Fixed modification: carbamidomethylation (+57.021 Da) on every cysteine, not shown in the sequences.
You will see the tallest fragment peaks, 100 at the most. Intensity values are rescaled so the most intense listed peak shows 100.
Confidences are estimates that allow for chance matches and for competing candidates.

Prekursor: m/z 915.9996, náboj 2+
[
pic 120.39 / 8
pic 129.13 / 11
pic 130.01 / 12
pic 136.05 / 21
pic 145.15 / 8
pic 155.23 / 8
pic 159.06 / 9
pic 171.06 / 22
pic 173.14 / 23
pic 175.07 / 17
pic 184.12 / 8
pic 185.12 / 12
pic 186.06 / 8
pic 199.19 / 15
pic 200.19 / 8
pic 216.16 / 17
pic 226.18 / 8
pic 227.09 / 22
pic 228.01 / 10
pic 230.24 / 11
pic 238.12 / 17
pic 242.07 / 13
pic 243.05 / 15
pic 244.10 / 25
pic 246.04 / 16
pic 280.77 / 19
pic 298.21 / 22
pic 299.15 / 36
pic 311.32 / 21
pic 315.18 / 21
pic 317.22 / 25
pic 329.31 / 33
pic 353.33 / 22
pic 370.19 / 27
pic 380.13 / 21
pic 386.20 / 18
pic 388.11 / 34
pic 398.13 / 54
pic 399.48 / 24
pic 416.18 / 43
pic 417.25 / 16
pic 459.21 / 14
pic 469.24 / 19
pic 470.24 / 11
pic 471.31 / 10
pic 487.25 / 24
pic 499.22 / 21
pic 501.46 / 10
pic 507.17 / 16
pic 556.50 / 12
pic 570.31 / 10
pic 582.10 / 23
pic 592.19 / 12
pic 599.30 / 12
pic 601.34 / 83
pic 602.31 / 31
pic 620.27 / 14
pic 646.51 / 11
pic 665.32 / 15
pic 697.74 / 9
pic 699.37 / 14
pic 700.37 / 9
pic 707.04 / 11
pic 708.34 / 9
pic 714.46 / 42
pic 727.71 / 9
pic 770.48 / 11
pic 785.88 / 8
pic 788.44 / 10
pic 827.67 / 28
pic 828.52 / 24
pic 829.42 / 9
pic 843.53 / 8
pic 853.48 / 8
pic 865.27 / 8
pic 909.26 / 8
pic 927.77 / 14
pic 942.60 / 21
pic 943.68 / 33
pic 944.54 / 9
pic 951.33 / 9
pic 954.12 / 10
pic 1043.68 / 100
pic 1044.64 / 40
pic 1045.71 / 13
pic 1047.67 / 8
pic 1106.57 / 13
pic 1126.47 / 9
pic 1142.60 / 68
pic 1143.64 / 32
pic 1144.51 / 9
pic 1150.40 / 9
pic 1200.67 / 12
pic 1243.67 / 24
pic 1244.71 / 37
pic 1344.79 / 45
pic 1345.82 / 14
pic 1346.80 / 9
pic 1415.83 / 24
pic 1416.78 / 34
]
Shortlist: {"ATSGVATTVTDLLGQLQR": "99%"}
Modifications: none | Precursor mass error: -0.0 ppm | Share of listed intensity explained: 44% | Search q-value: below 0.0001 | Measured neutral mass: 1829.985 Da
Assignments: 1043.68: y9, 601.34: y5, 1142.60: y10, 398.13: b5-H2O or y3-H2O, 1344.79: y12, 416.18: b5 or y3, 714.46: y6, 1044.64: y9 13C, 299.15: b4-H2O, 1143.64: y10 13C, 602.31: y5 13C, 827.67: y7, 317.22: b4, 1415.83: y13 or b15, 1243.67: y11, 487.25: b6, 173.14: b2, 942.60: y8, 469.24: b6-H2O, 175.07: y1, 459.21: a6, 1345.82: y12 13C, 242.07: b3-H2O, 770.48: b9-H2O, 788.44: b9, 570.31: b7-H2O, 155.23: b2-H2O, 145.15: a2

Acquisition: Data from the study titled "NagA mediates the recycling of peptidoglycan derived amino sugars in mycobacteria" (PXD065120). Biological source: Mycolicibacterium smegmatis. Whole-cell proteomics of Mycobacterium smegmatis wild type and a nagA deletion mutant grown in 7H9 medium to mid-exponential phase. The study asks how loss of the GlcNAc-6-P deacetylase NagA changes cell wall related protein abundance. Sample details: material: whole cells; medium: Middlebrook 7H9; time: mid-exponential phase (OD600 0.8); genotype: nagA deletion mutant. Digestion was done with trypsin. Acquired on Orbitrap Fusion. MS2 resolution: low (0.5 m/z tolerance).